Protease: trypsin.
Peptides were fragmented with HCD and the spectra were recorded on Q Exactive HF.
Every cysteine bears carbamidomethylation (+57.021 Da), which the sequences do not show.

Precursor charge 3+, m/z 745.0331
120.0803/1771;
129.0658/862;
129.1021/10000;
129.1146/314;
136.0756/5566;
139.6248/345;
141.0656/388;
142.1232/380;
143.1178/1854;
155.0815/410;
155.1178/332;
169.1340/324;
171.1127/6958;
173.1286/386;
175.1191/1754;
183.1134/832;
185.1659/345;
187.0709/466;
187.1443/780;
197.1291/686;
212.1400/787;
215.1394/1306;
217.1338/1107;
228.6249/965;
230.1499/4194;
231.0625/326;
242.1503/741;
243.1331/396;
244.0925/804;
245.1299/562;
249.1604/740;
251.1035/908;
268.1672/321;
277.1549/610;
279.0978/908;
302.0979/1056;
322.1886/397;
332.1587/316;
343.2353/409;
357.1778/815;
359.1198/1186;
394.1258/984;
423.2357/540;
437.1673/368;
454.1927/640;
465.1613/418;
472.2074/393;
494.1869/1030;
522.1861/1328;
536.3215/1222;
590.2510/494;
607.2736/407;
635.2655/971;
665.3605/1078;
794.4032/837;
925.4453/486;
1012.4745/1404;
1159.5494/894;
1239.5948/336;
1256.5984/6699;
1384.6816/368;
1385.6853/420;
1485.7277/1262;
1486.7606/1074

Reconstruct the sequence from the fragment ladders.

The precursor at m/z 745.0331, charge 3+, has a neutral mass of 2232.077 Da.

Reading the y ions from the C-terminus, with water plus a proton (19.018) as the start:
y1 175.1191: +156.1013 = R
y2 322.1886: +147.0695 = F
y3 423.2357: +101.0471 = T
y4 536.3215: +113.0858 = L/I
y5 665.3605: +129.0390 = E
y6 794.4032: +129.0427 = E
y7 925.4453: +131.0421 = M
y8 1012.4745: +87.0292 = S
y9 1159.5494: +147.0749 = F
y10 1256.5984: +97.0490 = P
y11 1384.6816: +128.0832 = K
y12 1485.7277: +101.0461 = T
MH+ minus the last y ion: 747.36 = a gap, left open

The b series goes from the N-terminus, and its starting value is a proton (1.007):
b2 171.1127: +170.1054 = possibly A + V, or G + L/I
b3 242.1503: +71.0376 = A
b4 357.1778: +115.0275 = D
b5 472.2074: +115.0296 = D
b6 635.2655: +163.0581 = Y

Given the precursor mass, the b ion at 635.2655 and the y ion at 1485.7277 break bonds that are 113.10 apart: L/I

Combined: (170.1054 Da)ADDYLTKPFSMEELTFR. These steps give only the mass of each gap. Each L may be isoleucine.

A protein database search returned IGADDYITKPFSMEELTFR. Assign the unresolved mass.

IG weighs 170.106, for the gap of 170.1054.
Its calculated mass is 2232.077 Da, and the precursor gives 2232.077.

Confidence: 0.99
Assignments:
- 175.1191: y1
- 322.1886: y2
- 423.2357: y3
- 536.3215: y4
- 665.3605: y5
- 794.4032: y6
- 925.4453: y7
- 1012.4745: y8
- 1159.5494: y9
- 1256.5984: y10
- 1384.6816: y11
- 1485.7277: y12
- 171.1127: b2
- 242.1503: b3
- 357.1778: b4
- 472.2074: b5
- 635.2655: b6
- 454.1927: b5-H2O
- 143.1178: a2
- 607.2736: a6
- 129.0658: internal-GA
- 187.0709: internal-AD
- 187.1443: internal-IT-CO
- 197.1291: internal-IT-H2O
- 212.1400: internal-TK-H2O
- 215.1394: internal-IT
- 217.1338: internal-PF-CO
- 230.1499: internal-TK
- 231.0625: internal-DD
- 243.1331: internal-EL
- 244.0925: internal-GAD
- 245.1299: internal-PF
- 249.1604: internal-YI-CO
- 251.1035: internal-DY-CO
- 277.1549: internal-YI
- 279.0978: internal-DY
- 302.0979: internal-ADD
- 332.1587: internal-PFS
- 343.2353: internal-ITK
- 359.1198: internal-GADD
- 394.1258: internal-DDY
- 465.1613: internal-ADDY
- 120.0803: imm F
- 129.1146: imm R
- 136.0756: imm Y
- 1385.6853: y11+i